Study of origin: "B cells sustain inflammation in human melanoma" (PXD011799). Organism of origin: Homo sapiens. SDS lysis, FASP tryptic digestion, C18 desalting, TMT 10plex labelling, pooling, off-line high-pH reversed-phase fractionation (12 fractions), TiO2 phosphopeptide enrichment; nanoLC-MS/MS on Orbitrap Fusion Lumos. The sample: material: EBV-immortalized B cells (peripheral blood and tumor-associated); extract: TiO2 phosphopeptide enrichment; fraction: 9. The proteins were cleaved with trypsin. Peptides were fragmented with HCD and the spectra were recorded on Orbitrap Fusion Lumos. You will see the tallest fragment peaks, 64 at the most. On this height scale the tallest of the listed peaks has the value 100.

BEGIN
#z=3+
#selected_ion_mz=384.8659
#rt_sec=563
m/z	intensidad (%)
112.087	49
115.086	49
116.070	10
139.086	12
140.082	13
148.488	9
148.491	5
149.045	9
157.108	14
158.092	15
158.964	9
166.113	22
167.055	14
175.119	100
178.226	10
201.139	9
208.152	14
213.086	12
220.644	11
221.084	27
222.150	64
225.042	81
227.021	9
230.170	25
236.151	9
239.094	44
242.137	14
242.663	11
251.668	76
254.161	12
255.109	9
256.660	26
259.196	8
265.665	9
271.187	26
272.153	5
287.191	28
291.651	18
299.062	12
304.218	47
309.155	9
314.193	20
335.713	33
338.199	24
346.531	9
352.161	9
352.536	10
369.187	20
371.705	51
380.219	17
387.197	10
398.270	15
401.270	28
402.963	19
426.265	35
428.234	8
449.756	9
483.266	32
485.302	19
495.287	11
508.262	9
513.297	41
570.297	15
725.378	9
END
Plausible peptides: {"[+229.1629]-GRS[+79.9663]PDRR": "almost certain, 99%"}
Modifications: a TMT 6/10/11-plex tag on the N-terminus and phosphorylation on S3 | Theoretical neutral mass: 1151.5764 Da | Share of listed intensity explained: 31% | Cleavages seen: 5 of 6 | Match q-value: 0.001 | Source protein: Ribonuclease 3 (DROSHA, Q9NRR4) | Location: 253-259 | Organism: Homo sapiens | Precursor neutral mass: 1151.576 Da
Assigned peaks:
175.119,y_1
166.113,y_2^2+
272.153,y_4^2+
287.191,b_1
222.150,b_2^2+
157.108,y_1-H2O
158.092,y_1-NH3
314.193,y_2-NH3
428.234,y_3-H2O
426.265,b_2-NH3
256.660,b_3-H3PO4^2+
259.196,a_1
369.187,internal PDR
112.087,immonium R-NH3
230.170,whole tag